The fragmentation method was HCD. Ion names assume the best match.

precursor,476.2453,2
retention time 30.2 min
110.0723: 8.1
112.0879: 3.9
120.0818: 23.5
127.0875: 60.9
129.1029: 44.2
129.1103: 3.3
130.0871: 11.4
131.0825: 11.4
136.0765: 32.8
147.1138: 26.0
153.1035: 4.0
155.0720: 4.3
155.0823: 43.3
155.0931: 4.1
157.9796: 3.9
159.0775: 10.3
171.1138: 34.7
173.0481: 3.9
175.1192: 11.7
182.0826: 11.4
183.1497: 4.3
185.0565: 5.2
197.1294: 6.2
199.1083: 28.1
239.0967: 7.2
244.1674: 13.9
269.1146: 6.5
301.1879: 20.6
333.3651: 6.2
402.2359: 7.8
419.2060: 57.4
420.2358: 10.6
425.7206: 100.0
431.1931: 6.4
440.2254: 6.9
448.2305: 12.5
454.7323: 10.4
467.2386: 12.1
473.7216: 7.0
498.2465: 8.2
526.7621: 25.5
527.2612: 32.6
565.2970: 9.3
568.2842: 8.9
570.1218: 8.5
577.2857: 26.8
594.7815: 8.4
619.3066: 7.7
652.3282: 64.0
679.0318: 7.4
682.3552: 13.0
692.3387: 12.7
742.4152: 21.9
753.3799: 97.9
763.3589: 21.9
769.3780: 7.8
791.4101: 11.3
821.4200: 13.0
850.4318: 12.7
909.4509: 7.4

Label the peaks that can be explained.
425.7206 = y8²⁺ | 753.3799 = y7 | 652.3282 = y6 | 127.0875 = GP-CO internal | 129.1029 = y1-H2O | 155.0823 = GP internal | 171.1138 = a2 | 136.0765 = imm Y | 199.1083 = b2 | 147.1138 = y1 | 301.1879 = y3 | 244.1674 = y2 | 850.4318 = y8 | 467.2386 = p-H2O²⁺ | 130.0871 = y1-NH3 | 131.0825 = TG-CO internal | 159.0775 = TG internal | 565.2970 = y5 | 402.2359 = y4

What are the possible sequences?
TPTSYTGPK (99%)

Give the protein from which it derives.
MAM domain-containing protein 2 (MAMDC2, Q7Z304), residues 535 to 543.

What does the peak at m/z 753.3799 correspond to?
You are looking at y7 at m/z 753.3799, which corresponds to the last 7 residues (TSYTGPK), charge 1+.

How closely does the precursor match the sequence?
Expected m/z 476.2427; deviation +5.4 ppm.